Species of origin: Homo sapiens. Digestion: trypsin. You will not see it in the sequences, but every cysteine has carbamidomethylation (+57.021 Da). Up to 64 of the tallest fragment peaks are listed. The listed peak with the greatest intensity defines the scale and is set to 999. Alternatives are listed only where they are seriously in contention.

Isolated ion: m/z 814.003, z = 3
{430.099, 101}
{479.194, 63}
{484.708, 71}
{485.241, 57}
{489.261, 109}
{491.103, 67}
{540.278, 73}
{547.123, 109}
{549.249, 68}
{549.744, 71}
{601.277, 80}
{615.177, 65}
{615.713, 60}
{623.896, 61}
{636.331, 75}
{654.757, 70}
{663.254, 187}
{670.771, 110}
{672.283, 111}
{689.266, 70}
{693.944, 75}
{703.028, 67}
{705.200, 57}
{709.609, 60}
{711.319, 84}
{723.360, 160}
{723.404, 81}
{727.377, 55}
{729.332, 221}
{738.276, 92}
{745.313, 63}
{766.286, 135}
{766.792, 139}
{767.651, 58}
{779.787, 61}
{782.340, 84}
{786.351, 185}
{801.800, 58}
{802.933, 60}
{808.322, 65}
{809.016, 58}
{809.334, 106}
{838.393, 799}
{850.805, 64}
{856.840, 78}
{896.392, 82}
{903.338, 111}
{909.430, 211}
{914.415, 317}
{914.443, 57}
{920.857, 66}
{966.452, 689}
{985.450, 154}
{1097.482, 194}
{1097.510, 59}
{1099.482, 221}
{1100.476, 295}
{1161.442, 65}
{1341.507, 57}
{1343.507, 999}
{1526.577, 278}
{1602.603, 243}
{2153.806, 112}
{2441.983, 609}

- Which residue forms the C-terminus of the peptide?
  Lysine, symbol K.

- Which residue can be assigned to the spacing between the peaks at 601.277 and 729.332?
  Observed 128.055, residue mass 128.059, matched to glutamine (Q).

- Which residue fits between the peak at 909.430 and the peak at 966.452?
  Measured gap 57.022 versus residue mass 57.021: a match to glycine (G).

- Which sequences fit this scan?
  ERWEQGQADY[+79.9663]MGADSFDNIK, secure, 99%

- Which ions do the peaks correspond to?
    430.099 int ADY[+79.9663]
  484.708 b8-NH3(2+)
  489.261 y4
  547.123 int DY[+79.9663]MG
  549.249 y10(2+)
  601.277 b4
  636.331 y5
  663.254 b10-H2O(2+)
  670.771 y11(2+)
  711.319 b5-H2O
  723.360 y6
  729.332 b5
  766.286 b12(2+)
  766.792 b12(2+) isotope
  786.351 b6
  801.800 b13(2+)
  808.322 parent-NH3(3+)
  838.393 y7
  850.805 b14-NH3(2+)
  896.392 b7-H2O
  909.430 y8
  914.415 b7
  966.452 y9
  985.450 b8
  1097.482 y10
  1100.476 b9
  1343.507 b10
  1526.577 y13
  1602.603 b13

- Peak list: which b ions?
  b4, b5, b6, b7, b8, b9, b10, b12 and b13.

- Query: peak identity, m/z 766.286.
  What appears at m/z 766.286 is b12(2+), namely the first 12 residues (ERWEQGQADYMG), charge 2+.